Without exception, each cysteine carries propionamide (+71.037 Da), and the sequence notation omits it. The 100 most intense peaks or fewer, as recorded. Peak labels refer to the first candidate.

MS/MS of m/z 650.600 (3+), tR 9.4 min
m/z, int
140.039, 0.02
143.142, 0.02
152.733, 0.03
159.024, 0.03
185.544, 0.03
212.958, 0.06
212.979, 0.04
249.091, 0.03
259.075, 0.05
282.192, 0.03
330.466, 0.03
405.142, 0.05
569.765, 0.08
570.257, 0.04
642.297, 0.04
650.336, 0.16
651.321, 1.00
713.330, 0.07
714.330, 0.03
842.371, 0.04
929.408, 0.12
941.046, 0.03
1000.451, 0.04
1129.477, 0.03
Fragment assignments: 642.30 [y5], 713.33 [y6], 842.37 [y7], 929.41 [y8], 1000.45 [y9], 1129.48 [y10], 405.14 [b3], 259.08 [b2-H2O], 249.09 [a2], 714.33 [y6 isotope]
Top hit: M(+15.99)EQSSGGQEASEANSHER (prob. 0.90)
PTMs: oxidation on M1 | Bond coverage: 7 of 17 | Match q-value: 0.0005 | Taxon: Bos taurus | Neutral mass: 1948.778 Da | Order not fixed by the main ion series: M1-Q3, S4-Q8, N14-R18

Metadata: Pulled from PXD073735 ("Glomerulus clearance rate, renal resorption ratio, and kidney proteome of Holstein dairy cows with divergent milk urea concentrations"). Taxon: Bos taurus. Experimental condition: strain: German Holstein; material: kidney cortex and medulla; medium: total mixed ration, 15% crude protein. Digestion protease: trypsin. Measurements were performed with Q Exactive HF as the instrument.